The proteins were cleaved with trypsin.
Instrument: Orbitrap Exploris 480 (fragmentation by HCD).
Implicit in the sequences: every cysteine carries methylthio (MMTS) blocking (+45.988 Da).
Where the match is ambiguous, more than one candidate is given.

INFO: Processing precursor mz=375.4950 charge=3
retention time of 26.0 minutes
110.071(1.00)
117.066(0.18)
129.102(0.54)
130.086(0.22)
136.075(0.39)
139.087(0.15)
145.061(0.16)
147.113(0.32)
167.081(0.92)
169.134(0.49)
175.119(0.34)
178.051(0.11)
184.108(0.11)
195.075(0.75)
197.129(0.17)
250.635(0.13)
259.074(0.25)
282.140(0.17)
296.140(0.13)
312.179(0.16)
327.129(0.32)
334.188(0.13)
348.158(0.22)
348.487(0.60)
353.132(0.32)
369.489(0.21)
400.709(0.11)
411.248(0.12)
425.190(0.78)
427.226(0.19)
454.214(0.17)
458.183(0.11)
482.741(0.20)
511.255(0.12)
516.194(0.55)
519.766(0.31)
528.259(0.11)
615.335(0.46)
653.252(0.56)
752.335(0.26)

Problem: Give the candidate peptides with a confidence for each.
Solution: QM(+15.99)PVHYGCK
P(correct): 99%

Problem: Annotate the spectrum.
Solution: H immonium at 110.071, y1-H2O at 129.102, y1-NH3 at 130.086, Y immonium at 136.075, y1 at 147.113, int(PV-CO) at 169.134, int(PV) at 197.129, b2-NH3 at 259.074, b5-H2O 2+ at 296.140, y5 2+ at 327.129, int(PVH) at 334.188, y3 at 353.132, parent-H2O 3+ at 369.489, y7 2+ at 425.190, b4-H2O at 454.214, y4 at 516.194, y5 at 653.252

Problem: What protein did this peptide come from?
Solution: 2-oxoisovalerate dehydrogenase subunit alpha, mitochondrial (Bckdha, P11960), residues 186 to 194.

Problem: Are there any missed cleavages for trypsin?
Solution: Missed sites: 0.